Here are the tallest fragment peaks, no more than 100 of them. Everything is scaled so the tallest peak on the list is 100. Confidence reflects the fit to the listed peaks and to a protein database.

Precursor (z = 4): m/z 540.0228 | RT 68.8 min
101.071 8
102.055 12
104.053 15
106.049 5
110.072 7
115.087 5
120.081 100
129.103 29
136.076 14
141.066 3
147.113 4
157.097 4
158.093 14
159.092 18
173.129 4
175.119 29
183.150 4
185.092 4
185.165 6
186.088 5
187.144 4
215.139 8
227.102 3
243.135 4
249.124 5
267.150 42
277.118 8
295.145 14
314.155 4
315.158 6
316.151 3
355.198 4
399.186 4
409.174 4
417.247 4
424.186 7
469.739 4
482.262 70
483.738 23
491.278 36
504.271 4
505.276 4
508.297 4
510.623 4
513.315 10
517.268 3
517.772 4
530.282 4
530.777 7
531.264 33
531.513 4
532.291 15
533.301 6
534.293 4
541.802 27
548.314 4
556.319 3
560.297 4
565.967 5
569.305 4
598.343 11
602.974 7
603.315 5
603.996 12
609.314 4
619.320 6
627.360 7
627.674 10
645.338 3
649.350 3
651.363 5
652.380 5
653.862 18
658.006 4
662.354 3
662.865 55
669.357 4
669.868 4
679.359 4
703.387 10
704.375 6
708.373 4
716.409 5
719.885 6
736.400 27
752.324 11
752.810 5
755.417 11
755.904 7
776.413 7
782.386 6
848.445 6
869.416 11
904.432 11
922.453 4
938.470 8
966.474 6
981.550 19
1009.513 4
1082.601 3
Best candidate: NAFEWATSLKAPHTEDAIR (confidence 99%)
Molecular formula: C96H145N27O30 | Calculated monoisotopic mass: 2156.0651 Da | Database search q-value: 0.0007 | Stretches of unproven order: N1-A2, F3-E4, W5-A6, T7-L9, P12-T14, E15-I18
Fragment matches: 102.06 is imm(E), 110.07 is imm(H), 120.08 is imm(F), 158.09 is a2+, 159.09 is imm(W), 175.12 is y1+, 186.09 is b2+, 469.74 is y8++, 560.30 is y10-H2O++, 565.97 is y15+++, 569.31 is y10++, 603.32 is y5+, 658.01 is y17+++, 719.89 is y13++, 848.45 is y15++, 938.47 is y8+, 1009.51 is y9+
Apparently also in the isolation window: FFEITPEKNPQLR/3 at m/z 540.29, with 295.15 is b2+, 424.19 is b3+, 513.32 is y4+, 627.36 is y5+, 981.55 is y8+, 1082.60 is y9+

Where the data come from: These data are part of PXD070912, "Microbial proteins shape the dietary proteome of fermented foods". The sample: material: tempeh; extract: SDS lysate, S-Trap tryptic peptides. Peptides were generated by digestion with trypsin. Note that the data were acquired on Orbitrap Exploris 480 with HCD fragmentation.